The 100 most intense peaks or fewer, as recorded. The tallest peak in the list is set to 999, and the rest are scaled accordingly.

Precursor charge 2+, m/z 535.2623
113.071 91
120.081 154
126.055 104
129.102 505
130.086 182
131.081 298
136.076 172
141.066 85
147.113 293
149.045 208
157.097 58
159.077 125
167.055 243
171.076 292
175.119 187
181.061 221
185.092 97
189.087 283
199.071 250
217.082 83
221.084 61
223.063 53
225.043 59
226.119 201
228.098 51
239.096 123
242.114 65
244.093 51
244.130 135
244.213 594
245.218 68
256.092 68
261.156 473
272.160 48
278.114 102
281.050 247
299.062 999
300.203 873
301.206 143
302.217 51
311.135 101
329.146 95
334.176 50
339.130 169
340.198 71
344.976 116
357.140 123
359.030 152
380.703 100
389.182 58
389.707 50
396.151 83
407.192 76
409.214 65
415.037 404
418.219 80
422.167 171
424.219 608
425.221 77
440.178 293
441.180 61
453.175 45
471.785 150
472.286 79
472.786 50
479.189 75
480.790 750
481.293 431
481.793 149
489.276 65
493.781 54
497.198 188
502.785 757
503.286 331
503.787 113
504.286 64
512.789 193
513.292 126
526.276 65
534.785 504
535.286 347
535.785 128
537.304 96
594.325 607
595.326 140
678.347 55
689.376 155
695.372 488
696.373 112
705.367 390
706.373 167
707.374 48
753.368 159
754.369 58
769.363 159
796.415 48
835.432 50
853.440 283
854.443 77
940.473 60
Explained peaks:
y1: 147.11
y2: 261.16
y3: 424.22
y4: 537.30
y5: 594.33
y6: 695.37
y7: 796.42
y8: 853.44
y9: 940.47
b2: 217.08
y1-H2O: 129.10
y1-NH3: 130.09
y2-NH3: 244.13
y3-NH3: 407.19
y6-NH3: 678.35
y7-H2O 2+: 389.71
y8-H2O: 835.43
y8-H2O 2+: 418.22
b2-H2O: 199.07
b3-H2O: 256.09
b4-H2O: 357.14
a2: 189.09
internal-TGI: 272.16
internal-GIY: 334.18
imm. Y: 136.08
y3 isotope: 425.22
y5 isotope: 595.33
y6 isotope: 696.37
y8 isotope: 854.44
Proposed peptides: {"ESGTTGIYNK": "near certain, 99%"}
Formula: C45H72N12O18
Mass error: +1.2 ppm
Bonds covered: 9 of 9
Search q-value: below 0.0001
Species: Entamoeba histolytica
Observed mass: 1068.510 Da
Order taken from the database: none

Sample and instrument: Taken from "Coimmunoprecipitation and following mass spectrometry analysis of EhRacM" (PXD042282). Source organism: Entamoeba histolytica HM-1:IMSS. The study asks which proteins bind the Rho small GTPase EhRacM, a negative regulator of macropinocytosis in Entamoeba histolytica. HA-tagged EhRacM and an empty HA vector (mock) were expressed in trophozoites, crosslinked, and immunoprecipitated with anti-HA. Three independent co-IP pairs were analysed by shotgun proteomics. Sample conditions: strain: HM-1:IMSS; material: trophozoites; genotype: HA-EhRacM overexpression; treatment: DSP crosslinking; medium: BIS medium; extract: anti-HA co-immunoprecipitation eluate. The protease used was trypsin. Measured on Orbitrap Fusion Lumos.